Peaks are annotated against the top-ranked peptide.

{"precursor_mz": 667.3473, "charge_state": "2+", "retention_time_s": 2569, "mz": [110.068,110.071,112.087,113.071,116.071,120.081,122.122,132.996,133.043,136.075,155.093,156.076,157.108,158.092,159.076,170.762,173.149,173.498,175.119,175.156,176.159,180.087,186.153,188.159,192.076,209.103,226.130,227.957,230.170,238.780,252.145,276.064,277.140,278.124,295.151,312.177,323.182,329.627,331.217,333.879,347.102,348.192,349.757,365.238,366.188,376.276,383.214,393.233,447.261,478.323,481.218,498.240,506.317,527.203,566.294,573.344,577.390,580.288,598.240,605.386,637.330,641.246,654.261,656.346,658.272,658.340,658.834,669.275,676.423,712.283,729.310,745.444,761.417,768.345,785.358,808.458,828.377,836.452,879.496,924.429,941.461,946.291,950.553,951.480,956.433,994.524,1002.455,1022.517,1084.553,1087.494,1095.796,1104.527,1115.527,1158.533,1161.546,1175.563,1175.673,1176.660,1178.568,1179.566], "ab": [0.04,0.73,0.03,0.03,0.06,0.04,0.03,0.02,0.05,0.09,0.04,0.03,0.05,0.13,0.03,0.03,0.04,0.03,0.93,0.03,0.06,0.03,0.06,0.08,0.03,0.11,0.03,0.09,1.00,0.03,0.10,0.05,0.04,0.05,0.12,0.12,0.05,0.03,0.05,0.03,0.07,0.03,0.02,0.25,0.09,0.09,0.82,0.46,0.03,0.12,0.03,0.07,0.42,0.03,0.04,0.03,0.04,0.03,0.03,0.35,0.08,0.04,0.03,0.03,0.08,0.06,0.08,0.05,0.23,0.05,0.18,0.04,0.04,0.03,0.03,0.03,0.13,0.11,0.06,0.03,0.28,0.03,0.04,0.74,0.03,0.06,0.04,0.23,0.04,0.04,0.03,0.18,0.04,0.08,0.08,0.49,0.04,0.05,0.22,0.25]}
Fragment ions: y1 +R 175.119 | y2 +H 312.177 | y3 +A 383.214 | y4 +D 498.240 | y5 +C(cam) 658.272 | y6 +A 729.310 | y7 +V 828.377 | y8 +L 941.461 | b1 +(tmt)-Y 393.233 | b2 +L 506.317 | b3 +V 605.386 | b4 +A 676.423 | b5 +C(cam) 836.452 | b6 +D 951.480 | b7 +A 1022.517 | b8++ +H 580.288 | y1-H2O 157.108 | y1-NH3 158.092 | y2-NH3 295.151 | y3-NH3 366.188 | y4-NH3 481.218 | y5-NH3 641.246 | y6-NH3 712.283 | y8-NH3 924.429 | a1 365.238 | a2 478.323 | a3 577.390 | a5 808.458 | a7 994.524 | p-H2O++ 658.340 | p-NH3++ 658.834 | AH internal 209.103 | C(cam)D internal 276.064 | AC(cam)D internal 347.102 | immonium H 110.071 | immonium R-NH3 112.087 | immonium C(cam) 133.043 | immonium Y 136.075 | cleaved tag 230.170
Peptide call: (tmt)-YLVAC(cam)DAHR
Confidence: 0.99
Runners-up: nothing close
Mods: a TMT 6/10/11-plex tag on the N-terminus and carbamidomethylation on C5; Molecular formula: C55[13C]4H93N16[15N]O16S; Calculated mass: 1332.6811 Da; Share of listed intensity explained: 70%; Bonds covered: 8 of 8; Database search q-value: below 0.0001; Measured neutral mass: 1332.680 Da

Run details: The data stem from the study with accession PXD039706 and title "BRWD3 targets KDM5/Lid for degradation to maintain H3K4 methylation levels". Material from Drosophila melanogaster was analysed. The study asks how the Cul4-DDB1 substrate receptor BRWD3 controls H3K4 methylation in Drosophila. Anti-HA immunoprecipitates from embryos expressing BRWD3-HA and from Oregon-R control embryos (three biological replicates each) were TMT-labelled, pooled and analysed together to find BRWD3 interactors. Conditions of this sample: material: embryos; time: 18-24 h after egg laying; extract: anti-HA immunoprecipitation; mixed conditions: BRWD3-HA IP and Oregon-R control IP, 3 replicates each. The digesting enzyme was trypsin. These are HCD spectra acquired on Orbitrap Fusion.